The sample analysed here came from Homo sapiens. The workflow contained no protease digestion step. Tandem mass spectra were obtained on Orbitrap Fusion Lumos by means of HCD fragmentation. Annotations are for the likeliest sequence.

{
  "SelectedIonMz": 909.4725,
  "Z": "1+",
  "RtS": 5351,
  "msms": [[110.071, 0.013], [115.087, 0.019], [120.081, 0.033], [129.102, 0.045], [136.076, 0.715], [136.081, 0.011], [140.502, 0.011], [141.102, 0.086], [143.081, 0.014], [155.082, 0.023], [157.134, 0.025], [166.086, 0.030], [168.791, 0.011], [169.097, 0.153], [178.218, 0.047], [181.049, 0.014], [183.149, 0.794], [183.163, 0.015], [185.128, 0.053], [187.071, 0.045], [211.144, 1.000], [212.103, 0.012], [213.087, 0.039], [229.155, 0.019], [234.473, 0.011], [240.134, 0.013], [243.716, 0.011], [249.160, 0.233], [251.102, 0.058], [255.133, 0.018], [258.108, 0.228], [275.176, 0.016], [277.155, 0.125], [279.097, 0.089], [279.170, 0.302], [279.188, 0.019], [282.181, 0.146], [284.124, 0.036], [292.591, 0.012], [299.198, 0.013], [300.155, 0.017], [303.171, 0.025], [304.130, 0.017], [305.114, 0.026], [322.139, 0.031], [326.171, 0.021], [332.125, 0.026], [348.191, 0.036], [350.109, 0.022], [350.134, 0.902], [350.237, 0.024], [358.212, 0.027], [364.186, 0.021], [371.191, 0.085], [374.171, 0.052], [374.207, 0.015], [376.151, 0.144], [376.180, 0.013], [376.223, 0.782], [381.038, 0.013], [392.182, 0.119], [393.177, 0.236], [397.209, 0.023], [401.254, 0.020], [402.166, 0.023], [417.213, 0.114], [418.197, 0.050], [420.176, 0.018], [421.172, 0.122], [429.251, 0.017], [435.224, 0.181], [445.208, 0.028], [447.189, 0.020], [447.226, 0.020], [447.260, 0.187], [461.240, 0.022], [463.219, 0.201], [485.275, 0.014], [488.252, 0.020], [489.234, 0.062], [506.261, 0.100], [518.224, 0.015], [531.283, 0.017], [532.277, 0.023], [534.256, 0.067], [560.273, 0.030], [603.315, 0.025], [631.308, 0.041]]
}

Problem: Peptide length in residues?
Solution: 8 residues.

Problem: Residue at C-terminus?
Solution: Phenylalanine, written F.

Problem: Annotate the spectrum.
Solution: y1 +F 166.086, y2 +L 279.170, y3 +P 376.223, y4 +A 447.260, b2 +AD 187.071, b3 +Y 350.134, b4 +I 463.219, b5 +A 534.256, b6 +P 631.308, y3-H2O 358.212, y4-H2O 429.251, b4-H2O 445.208, a3 322.139, a4 435.224, a5 506.261, a6 603.315, internal-IAP 282.181, internal-YIA 348.191, internal-DYI 392.182, immonium F 120.081, immonium Y 136.076

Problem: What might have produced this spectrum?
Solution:
1. ADYIAPLF (prob. 99%)

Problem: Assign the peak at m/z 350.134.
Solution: Ion: b3. m/z: 350.134. Corresponds to the first 3 residues (ADY), charge 1+.

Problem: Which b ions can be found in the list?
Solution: b2, b3, b4, b5 and b6.

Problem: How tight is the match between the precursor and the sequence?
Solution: Referenced to the computed m/z of 909.4716, the error is +0.9 ppm.

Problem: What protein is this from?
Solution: CAAX prenyl protease 1 homolog (ZMPSTE24, O75844), residues 216 to 223.